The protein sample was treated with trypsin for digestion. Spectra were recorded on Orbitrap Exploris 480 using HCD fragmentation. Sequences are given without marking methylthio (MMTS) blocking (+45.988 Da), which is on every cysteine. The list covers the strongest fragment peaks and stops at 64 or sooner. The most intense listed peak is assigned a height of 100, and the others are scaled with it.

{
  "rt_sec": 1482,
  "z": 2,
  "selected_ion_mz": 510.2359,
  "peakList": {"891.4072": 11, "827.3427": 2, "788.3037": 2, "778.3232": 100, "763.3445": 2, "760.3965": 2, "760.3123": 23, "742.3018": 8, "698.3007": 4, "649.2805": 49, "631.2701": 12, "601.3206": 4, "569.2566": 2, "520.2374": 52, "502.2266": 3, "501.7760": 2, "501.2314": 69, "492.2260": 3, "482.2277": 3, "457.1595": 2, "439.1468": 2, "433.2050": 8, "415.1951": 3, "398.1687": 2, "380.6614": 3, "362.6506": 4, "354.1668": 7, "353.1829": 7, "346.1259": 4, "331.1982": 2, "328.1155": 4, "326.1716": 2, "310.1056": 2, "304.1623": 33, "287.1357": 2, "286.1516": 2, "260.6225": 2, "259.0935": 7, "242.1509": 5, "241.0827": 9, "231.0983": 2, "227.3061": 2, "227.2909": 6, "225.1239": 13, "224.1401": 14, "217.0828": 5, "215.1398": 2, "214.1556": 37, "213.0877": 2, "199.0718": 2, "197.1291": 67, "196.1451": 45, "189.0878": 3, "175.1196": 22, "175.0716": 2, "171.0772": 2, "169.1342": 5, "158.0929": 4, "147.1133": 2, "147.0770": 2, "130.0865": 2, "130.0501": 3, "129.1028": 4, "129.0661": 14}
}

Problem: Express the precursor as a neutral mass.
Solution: With 1.00728 as the proton mass, (m/z − 1.00728) × 2 = 1018.457 Da.

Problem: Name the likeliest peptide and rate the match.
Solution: QIEESEER - very strong

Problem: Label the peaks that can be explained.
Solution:
mz,ion
158.09,y_1-NH3
175.12,y_1
189.09,internal ES-CO
199.07,internal ES-H2O
214.16,a_2
217.08,internal ES
224.14,b_2-H2O
225.12,b_2-NH3
231.10,internal EE-CO
241.08,internal EE-H2O
242.15,b_2
259.09,internal EE
260.62,y_4++
286.15,y_2-H2O
287.14,y_2-NH3
304.16,y_2
328.12,internal EES-H2O
346.13,internal EES
353.18,b_3-H2O
354.17,b_3-NH3
380.66,y_6-H2O++
415.20,y_3-H2O
433.21,y_3
482.23,b_4-H2O
501.23,precursor-H2O++
502.23,y_4-H2O
520.24,y_4
569.26,b_5-H2O
631.27,y_5-H2O
649.28,y_5
698.30,b_6-H2O
760.31,y_6-H2O
778.32,y_6
827.34,b_7-H2O
891.41,y_7

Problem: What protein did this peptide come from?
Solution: Probable rRNA-processing protein EBP2 homolog (EBP2, Q9LUJ5), residues 149 to 156; it is shared, with other genes numbering 1.

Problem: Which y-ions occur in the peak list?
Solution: y1, y2, y3, y4, y5, y6 and y7.